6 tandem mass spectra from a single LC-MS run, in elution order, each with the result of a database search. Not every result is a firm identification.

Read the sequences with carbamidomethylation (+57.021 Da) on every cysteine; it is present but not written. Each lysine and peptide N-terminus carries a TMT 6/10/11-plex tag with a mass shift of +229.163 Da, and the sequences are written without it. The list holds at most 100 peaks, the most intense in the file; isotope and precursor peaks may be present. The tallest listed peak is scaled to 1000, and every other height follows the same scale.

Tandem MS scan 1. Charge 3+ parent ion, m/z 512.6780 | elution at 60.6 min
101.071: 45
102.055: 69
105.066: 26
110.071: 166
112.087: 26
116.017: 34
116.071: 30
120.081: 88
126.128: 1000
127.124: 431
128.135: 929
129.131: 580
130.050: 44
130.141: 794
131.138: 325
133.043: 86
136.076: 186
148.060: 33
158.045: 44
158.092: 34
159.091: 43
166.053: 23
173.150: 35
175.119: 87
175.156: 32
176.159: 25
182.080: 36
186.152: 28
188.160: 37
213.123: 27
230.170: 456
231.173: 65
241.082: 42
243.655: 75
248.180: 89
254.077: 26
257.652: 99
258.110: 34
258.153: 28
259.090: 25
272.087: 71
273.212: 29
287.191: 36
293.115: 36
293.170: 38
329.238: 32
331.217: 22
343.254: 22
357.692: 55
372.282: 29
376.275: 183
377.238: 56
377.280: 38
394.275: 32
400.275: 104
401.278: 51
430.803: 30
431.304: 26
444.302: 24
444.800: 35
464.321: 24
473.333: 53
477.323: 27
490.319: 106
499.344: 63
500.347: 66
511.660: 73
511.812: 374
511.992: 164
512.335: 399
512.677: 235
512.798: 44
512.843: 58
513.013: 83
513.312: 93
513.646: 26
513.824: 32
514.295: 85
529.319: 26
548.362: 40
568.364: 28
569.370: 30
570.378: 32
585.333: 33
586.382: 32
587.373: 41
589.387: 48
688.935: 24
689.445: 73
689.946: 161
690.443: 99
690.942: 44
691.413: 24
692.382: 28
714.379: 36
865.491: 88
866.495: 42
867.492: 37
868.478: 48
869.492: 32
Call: KLSTVATK with an M+1 precursor (prob. 0.80); or something else (prob. 0.20)
What each peak is:
| m/z | ion |
|---|---|
| 376.275 | y1 |
| 477.323 | y2 |
| 548.362 | y3 |
| 394.275 | b3++ |
| 444.800 | b4++ |
| 230.170 | intact tag |
| 126.128 | tag reporter |
| 127.124 | tag reporter |
| 128.135 | tag reporter |
| 129.131 | tag reporter |
| 130.141 | tag reporter |
| 131.138 | tag reporter |
| 231.173 | intact tag iso1 |
| 377.280 | y1 iso1 |

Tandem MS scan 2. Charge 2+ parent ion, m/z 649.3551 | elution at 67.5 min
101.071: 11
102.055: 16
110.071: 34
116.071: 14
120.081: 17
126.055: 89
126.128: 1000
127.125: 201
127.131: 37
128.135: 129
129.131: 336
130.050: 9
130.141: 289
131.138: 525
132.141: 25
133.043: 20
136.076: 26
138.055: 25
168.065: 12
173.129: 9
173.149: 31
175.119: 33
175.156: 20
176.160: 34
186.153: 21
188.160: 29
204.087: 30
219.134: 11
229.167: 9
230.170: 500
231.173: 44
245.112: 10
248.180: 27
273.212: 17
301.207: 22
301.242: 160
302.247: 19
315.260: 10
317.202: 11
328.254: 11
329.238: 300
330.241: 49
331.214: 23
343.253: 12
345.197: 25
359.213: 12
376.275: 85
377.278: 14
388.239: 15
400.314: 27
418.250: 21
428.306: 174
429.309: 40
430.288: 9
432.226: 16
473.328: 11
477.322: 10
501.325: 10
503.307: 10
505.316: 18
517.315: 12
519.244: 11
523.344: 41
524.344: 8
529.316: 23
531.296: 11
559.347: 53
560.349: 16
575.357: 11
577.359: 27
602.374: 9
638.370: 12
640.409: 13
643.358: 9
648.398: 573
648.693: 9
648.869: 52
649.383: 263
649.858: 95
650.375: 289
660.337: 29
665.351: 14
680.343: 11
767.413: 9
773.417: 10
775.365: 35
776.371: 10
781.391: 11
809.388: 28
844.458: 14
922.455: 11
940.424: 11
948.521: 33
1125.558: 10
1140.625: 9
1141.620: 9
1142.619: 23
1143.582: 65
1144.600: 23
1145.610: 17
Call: DSVEDFK (prob. 0.80); or something else (prob. 0.20)
What each peak is:
| m/z | ion |
|---|---|
| 376.275 | y1 |
| 523.344 | y2 |
| 638.370 | y3 |
| 767.413 | y4 |
| 345.197 | b1 |
| 432.226 | b2 |
| 531.296 | b3 |
| 660.337 | b4 |
| 775.365 | b5 |
| 317.202 | a1 |
| 503.307 | a3 |
| 102.055 | imm E |
| 120.081 | imm F |
| 230.170 | intact tag |
| 126.128 | tag reporter |
| 127.125 | tag reporter |
| 127.131 | tag reporter |
| 128.135 | tag reporter |
| 129.131 | tag reporter |
| 130.141 | tag reporter |
| 131.138 | tag reporter |
| 132.141 | tag reporter iso1 |
| 231.173 | intact tag iso1 |
| 377.278 | y1 iso1 |
| 524.344 | y2 iso1 |
| 776.371 | b5 iso1 |

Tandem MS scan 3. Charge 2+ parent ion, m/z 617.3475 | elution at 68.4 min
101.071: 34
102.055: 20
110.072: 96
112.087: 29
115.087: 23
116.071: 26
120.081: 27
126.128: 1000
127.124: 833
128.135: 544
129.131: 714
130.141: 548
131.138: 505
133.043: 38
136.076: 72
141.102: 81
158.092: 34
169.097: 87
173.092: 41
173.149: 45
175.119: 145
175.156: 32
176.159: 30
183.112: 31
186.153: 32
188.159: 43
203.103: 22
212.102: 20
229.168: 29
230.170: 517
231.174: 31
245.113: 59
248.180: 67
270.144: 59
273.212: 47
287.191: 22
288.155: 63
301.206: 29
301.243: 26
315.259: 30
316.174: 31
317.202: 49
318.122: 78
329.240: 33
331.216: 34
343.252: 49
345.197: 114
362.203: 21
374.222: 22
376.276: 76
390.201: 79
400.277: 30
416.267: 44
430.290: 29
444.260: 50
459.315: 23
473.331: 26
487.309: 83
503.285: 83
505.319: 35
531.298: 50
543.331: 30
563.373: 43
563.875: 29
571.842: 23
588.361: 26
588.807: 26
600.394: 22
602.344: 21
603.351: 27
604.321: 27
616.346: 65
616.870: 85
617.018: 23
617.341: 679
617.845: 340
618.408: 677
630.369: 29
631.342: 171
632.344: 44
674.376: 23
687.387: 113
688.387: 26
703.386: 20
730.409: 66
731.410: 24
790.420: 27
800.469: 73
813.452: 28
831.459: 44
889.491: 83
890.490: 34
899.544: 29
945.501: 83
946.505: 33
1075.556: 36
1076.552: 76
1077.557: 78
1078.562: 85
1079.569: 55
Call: DVSVGLVCR (prob. 0.99)
Modifications: only the fixed ones | Species: Equus caballus | Termini: one end was not made by the enzyme | Order taken from the database: none
What each peak is:
| m/z | ion |
|---|---|
| 175.119 | y1 |
| 604.321 | y5 |
| 703.386 | y6 |
| 790.420 | y7 |
| 889.491 | y8 |
| 345.197 | b1 |
| 444.260 | b2 |
| 531.298 | b3 |
| 630.369 | b4 |
| 687.387 | b5 |
| 800.469 | b6 |
| 899.544 | b7 |
| 158.092 | y1-NH3 |
| 318.122 | y2-NH3 |
| 317.202 | a1 |
| 416.267 | a2 |
| 617.341 | precursor++ |
| 112.087 | imm R-NH3 |
| 133.043 | imm C(cam) |
| 230.170 | intact tag |
| 126.128 | tag reporter |
| 127.124 | tag reporter |
| 128.135 | tag reporter |
| 129.131 | tag reporter |
| 130.141 | tag reporter |
| 131.138 | tag reporter |
| 231.174 | intact tag iso1 |
| 617.845 | precursor++ iso1 |
| 688.387 | b5 iso1 |
| 890.490 | y8 iso1 |

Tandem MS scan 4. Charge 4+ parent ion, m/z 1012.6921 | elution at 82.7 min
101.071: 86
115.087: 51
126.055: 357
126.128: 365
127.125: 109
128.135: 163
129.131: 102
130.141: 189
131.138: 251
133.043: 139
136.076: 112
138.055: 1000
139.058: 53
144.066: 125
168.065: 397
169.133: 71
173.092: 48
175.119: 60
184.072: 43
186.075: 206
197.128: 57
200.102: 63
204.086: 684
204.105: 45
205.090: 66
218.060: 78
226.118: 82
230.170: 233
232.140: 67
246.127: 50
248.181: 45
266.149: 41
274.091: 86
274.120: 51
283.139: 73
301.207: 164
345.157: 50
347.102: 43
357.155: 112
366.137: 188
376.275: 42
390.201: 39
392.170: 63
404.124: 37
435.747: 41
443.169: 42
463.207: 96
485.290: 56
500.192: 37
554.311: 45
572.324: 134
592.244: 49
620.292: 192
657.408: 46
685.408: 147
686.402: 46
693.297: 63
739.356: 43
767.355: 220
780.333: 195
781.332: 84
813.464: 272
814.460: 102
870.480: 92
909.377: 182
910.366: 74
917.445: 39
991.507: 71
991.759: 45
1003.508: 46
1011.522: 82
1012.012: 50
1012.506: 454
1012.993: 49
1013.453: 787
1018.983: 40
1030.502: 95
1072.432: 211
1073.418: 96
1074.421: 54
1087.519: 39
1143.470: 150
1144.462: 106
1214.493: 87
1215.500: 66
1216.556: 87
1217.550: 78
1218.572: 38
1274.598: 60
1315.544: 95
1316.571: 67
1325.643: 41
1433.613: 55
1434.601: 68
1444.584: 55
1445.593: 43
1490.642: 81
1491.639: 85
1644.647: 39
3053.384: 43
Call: APSSLQGCGEGCGPQGCPVCLAQETAAYESTEACGR with an M+3 precursor (prob. 0.50); or APSSLQGCGEGCGPQGCPVCLAQ[+0.9840]ETAAYESTEACGR with an M+2 precursor (prob. 0.30); or APSSLQGCGEGCGPQ[+0.9840]GCPVCLAQETAAYESTEACGR with an M+2 precursor (prob. 0.15)
The 1 Da shift has two readings: isotope or deamidation.
Species: Equus caballus
What each peak is for the first candidate:
| m/z | ion |
|---|---|
| 175.119 | y1 |
| 232.140 | y2 |
| 392.170 | y3 |
| 463.207 | y4 |
| 592.244 | y5 |
| 693.297 | y6 |
| 780.333 | y7 |
| 909.377 | y8 |
| 1072.432 | y9 |
| 1143.470 | y10 |
| 1214.493 | y11 |
| 1315.544 | y12 |
| 1444.584 | y13 |
| 301.207 | b1 |
| 485.290 | b3 |
| 572.324 | b4 |
| 685.408 | b5 |
| 813.464 | b6 |
| 870.480 | b7 |
| 1030.502 | b8 |
| 1087.519 | b9 |
| 1216.556 | b10 |
| 1433.613 | b12 |
| 1490.642 | b13 |
| 554.311 | b4-H2O |
| 657.408 | a5 |
| 283.139 | internal GPQ |
| 345.157 | internal CLA |
| 347.102 | internal CGE |
| 357.155 | internal CPV |
| 404.124 | internal GCGE |
| 443.169 | internal CGPQ |
| 101.071 | imm Q |
| 133.043 | imm C(cam) |
| 136.076 | imm Y |
| 230.170 | intact tag |
| 126.128 | tag reporter |
| 127.125 | tag reporter |
| 128.135 | tag reporter |
| 129.131 | tag reporter |
| 130.141 | tag reporter |
| 131.138 | tag reporter |
| 781.332 | y7 iso1 |
| 814.460 | b6 iso1 |
| 1215.500 | y11 iso1 |
| 1217.550 | b10 iso1 |
| 1445.593 | y13 iso1 |
| 1491.639 | b13 iso1 |

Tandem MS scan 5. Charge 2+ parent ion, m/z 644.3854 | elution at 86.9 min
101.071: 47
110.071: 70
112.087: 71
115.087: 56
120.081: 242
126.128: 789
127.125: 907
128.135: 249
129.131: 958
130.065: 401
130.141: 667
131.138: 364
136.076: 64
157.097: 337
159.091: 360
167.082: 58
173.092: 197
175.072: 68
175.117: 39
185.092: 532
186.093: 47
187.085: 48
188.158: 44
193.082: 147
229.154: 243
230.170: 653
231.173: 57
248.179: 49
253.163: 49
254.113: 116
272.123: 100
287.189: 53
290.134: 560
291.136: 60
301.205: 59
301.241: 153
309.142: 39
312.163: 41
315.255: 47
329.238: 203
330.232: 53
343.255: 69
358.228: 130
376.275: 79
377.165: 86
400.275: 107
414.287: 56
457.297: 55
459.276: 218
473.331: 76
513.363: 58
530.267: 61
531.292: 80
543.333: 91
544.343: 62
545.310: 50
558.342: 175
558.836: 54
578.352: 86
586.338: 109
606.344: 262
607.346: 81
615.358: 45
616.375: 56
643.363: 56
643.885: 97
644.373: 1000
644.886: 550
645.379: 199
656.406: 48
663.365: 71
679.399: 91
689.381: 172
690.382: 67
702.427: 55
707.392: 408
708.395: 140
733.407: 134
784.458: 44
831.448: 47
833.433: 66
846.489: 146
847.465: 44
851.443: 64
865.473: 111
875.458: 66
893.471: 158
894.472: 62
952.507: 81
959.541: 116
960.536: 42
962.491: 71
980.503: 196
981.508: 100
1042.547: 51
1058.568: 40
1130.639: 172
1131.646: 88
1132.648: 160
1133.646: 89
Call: VQEFLLRPG (prob. 0.55); or something else (prob. 0.45)
What each peak is:
| m/z | ion |
|---|---|
| 173.092 | y2 |
| 702.427 | y6 |
| 329.238 | b1 |
| 457.297 | b2 |
| 586.338 | b3 |
| 733.407 | b4 |
| 846.489 | b5 |
| 558.342 | b7++ |
| 312.163 | y3-NH3 |
| 301.241 | a1 |
| 101.071 | imm Q |
| 112.087 | imm R-NH3 |
| 120.081 | imm F |
| 230.170 | intact tag |
| 126.128 | tag reporter |
| 127.125 | tag reporter |
| 128.135 | tag reporter |
| 129.131 | tag reporter |
| 130.141 | tag reporter |
| 131.138 | tag reporter |
| 231.173 | intact tag iso1 |

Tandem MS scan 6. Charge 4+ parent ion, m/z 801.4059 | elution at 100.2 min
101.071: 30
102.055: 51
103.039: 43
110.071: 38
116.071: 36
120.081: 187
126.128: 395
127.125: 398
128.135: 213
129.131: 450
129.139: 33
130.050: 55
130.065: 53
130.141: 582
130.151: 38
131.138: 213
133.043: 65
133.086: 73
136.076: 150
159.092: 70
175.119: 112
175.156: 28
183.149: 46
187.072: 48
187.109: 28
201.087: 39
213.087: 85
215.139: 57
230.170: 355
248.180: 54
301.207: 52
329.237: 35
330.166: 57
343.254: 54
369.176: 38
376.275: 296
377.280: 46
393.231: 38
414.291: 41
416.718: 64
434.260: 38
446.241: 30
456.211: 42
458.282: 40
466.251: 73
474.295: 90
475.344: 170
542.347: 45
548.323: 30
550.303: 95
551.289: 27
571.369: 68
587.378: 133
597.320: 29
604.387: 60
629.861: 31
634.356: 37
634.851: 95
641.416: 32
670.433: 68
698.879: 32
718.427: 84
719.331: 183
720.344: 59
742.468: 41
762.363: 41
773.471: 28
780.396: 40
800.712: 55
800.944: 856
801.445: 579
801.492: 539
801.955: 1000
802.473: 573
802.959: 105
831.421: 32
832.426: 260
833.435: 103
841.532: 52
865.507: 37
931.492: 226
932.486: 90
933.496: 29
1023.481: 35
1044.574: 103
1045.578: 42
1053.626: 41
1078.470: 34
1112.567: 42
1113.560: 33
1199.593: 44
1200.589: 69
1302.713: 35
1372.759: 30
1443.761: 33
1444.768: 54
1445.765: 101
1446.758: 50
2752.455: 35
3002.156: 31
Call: TDGSEIVLLTDGEDNTISSCFNEVK with an M+1 precursor (prob. 0.98)
Modifications: only the fixed ones | Order taken from the database: T1-D2, G3-E5, L9-I17, S19-C20
What each peak is:
| m/z | ion |
|---|---|
| 376.275 | y1 |
| 475.344 | y2 |
| 604.387 | y3 |
| 718.427 | y4 |
| 865.507 | y5 |
| 1112.567 | y7 |
| 1199.593 | y8 |
| 446.241 | b2 |
| 719.331 | b5 |
| 832.426 | b6 |
| 931.492 | b7 |
| 1044.574 | b8 |
| 330.166 | internal SEI |
| 102.055 | imm E |
| 120.081 | imm F |
| 133.043 | imm C(cam) |
| 230.170 | intact tag |
| 126.128 | tag reporter |
| 127.125 | tag reporter |
| 128.135 | tag reporter |
| 129.131 | tag reporter |
| 129.139 | tag reporter |
| 130.141 | tag reporter |
| 131.138 | tag reporter |
| 377.280 | y1 iso1 |
| 833.435 | b6 iso1 |
| 1045.578 | b8 iso1 |
| 1200.589 | y8 iso1 |

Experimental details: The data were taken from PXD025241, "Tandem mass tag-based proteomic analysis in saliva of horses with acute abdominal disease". The material is from Equus caballus. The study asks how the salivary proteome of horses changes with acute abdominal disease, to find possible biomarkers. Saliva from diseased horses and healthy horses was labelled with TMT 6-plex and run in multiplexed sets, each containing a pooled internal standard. Saliva collected by Salivette; acetone precipitation, DTT reduction, iodoacetamide alkylation, trypsin digestion, TMT 6-plex labelling with pooled internal standard; nano-LC (UltiMate 3000 RSLCnano) with Q Exactive Plus MS/MS. Experimental condition: material: saliva; mixed conditions: acute abdominal disease and healthy horses with pooled internal standard. Proteins were cut into peptides with trypsin. Tandem mass spectra were obtained on Q Exactive Plus.